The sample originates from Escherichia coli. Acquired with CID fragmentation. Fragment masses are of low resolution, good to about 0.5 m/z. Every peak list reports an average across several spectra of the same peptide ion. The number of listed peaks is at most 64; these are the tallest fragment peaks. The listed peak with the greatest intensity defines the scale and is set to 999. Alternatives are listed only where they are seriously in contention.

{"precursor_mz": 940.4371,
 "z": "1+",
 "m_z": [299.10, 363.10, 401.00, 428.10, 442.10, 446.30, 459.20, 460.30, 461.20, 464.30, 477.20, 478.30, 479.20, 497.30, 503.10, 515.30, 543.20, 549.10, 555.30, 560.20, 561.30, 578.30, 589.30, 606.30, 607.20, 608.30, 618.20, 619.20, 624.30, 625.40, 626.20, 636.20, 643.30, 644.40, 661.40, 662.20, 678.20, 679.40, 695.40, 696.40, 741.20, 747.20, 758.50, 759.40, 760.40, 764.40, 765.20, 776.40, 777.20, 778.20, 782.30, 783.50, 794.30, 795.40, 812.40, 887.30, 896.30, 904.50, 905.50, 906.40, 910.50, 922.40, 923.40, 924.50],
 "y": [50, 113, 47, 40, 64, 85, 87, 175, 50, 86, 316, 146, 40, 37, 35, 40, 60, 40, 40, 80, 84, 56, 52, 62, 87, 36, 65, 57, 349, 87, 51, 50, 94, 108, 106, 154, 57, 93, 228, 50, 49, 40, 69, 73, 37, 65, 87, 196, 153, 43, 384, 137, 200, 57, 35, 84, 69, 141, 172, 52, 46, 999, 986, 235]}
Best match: SASAFNTDK, very strong
Modifications: none; From protein: Glutamate--tRNA ligase (gltX, P04805); Protein's organism: Escherichia coli
Annotation:
ion	m/z
b4-H2O	299.10
y3	363.10
y4-H2O	459.20
b5	464.30
y4	477.20
b6-H2O	560.20
y5-NH3	607.20
y5-NH3 isotope	608.30
y5	624.30
y5 isotope	625.40
b7	679.40
y6	695.40
y6 isotope	696.40
y7	782.30
b8	794.30
b8 isotope	795.40
prec-H2O	922.40